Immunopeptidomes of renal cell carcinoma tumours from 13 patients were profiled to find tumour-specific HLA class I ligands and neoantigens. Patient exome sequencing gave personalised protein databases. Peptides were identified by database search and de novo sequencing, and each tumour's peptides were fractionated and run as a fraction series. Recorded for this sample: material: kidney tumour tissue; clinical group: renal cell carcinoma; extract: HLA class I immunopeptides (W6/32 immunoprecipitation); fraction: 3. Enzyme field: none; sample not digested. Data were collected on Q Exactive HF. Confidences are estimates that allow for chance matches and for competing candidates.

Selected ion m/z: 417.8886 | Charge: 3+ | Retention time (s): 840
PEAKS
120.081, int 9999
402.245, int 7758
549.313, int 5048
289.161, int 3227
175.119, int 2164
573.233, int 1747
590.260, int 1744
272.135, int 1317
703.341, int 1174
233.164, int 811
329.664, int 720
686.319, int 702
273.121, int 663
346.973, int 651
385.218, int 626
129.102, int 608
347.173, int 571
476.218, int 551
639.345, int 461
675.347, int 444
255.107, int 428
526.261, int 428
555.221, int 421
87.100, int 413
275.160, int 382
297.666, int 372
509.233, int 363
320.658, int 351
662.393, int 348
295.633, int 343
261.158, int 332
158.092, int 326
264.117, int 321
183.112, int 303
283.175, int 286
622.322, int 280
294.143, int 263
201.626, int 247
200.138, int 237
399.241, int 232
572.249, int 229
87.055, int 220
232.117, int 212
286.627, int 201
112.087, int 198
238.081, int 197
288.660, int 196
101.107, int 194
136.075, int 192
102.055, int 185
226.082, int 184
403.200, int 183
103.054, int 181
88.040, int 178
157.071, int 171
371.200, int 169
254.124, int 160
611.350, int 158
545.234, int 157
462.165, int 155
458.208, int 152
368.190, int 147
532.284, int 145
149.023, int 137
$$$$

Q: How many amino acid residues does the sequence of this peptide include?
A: 10 amino acid residues.

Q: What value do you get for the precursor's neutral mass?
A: It is 1250.644 Da, since (m/z − 1.00728) × 3 gives that value.

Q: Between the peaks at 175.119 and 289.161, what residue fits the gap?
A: They sit 114.042 apart, and that matches asparagine (N) (residue mass 114.043).

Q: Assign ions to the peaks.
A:
ion	m/z
Imm-N	87.055
a1+	101.107
Imm-E	102.055
Imm-R-NH3	112.087
Imm-F	120.081
y1-NH3+	158.092
y1+	175.119
b2-NH3+	183.112
b2+	200.138
y3++	201.626
internal-LF-CO	233.164
internal-LF	261.158
y2-NH3+	272.135
y4++	275.160
b3-CH4SO+	283.175
b5-H2O++	286.627
y2+	289.161
b5++	295.633
b3+	347.173
y3-NH3+	385.218
y3+	402.245
b4-H2O+	458.208
internal-AM[Oxidation]EN	462.165
b4+	476.218
b5-CH4SO+	526.261
y4-NH3+	532.284
y4+	549.313
b5-H2O+	572.249
b5-NH3+	573.233
b5+	590.260
b6-CH4SO+	639.345
y5+	662.393
a6+	675.347
b6-NH3+	686.319
b6+	703.341

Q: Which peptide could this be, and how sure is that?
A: KAM[Oxidation]ENLFINR
Posterior probability: 99%